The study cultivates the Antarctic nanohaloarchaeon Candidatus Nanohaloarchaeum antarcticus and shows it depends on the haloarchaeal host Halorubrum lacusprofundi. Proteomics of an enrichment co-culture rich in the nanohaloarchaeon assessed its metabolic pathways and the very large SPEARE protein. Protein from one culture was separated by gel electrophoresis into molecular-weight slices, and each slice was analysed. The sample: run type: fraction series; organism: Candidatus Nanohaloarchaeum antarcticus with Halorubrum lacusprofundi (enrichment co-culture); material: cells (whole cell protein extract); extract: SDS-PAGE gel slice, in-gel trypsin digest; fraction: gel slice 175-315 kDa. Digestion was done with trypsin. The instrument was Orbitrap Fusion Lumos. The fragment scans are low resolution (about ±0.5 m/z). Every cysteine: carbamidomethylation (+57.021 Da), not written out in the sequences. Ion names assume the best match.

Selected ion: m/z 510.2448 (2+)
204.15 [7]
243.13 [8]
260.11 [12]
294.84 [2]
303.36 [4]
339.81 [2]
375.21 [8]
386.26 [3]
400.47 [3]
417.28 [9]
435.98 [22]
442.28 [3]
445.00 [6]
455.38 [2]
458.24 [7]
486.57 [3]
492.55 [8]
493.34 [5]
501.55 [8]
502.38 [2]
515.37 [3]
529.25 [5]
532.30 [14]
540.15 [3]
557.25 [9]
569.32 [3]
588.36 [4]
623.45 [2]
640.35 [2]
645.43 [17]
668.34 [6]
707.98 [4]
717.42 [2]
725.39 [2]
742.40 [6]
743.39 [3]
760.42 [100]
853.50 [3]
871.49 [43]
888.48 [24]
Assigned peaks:
| m/z | ion |
|---|---|
| 204.15 | y2 |
| 303.36 | y3 |
| 417.28 | y4 |
| 532.30 | y5 |
| 645.43 | y6 |
| 760.42 | y7 |
| 888.48 | y8 |
| 260.11 | b2 |
| 375.21 | b3 |
| 717.42 | b6 |
| 515.37 | y5-NH3 |
| 742.40 | y7-H2O |
| 871.49 | y8-NH3 |
| 435.98 | y8-H2O++ |
| 243.13 | b2-NH3 |
| 501.55 | precursor-H2O++ |
Best match: MQDIDNVGK
Assignment confidence: 99%
Modifications: none | Calculated monoisotopic mass: 1018.4753 Da | Error: -0.3 ppm | Explained intensity: 76% | Stretches of unproven order: G8-K9